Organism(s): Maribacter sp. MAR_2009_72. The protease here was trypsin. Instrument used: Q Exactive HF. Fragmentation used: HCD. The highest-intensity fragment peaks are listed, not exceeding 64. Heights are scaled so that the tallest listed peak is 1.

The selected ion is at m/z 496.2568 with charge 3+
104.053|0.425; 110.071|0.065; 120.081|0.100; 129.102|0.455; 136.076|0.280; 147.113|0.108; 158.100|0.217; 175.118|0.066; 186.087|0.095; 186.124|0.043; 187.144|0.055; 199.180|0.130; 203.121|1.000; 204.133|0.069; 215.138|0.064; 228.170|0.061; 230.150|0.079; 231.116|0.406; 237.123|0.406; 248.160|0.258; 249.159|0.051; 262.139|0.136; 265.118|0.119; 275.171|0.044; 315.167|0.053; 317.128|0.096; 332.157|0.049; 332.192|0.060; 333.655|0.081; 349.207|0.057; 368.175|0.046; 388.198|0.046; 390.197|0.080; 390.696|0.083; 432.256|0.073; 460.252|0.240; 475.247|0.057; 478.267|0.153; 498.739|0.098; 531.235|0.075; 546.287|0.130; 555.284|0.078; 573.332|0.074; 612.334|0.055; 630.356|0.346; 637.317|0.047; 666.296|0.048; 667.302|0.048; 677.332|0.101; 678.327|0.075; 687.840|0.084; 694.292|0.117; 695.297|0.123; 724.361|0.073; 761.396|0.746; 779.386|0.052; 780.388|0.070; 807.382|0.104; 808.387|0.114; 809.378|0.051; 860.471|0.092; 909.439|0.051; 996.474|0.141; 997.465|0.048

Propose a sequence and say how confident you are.
TYILSNAYEKER
Posterior probability: 99%

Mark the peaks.
ion	m/z
imm. Y	136.076
y1	175.118
a2	237.123
b2	265.118
y3	432.256
y8^2	498.739
y9^2	555.284
y5	724.361
y7	909.439
y8	996.474

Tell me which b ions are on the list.
b2.

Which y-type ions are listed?
y1, y3, y5, y7, y8 and y9.

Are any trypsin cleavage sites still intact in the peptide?
Missed cleavage count: 1; located after K10.

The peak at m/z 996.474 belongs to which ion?
m/z 996.474 is assigned as y8, that is, the last 8 residues (SNAYEKER), charge 1+.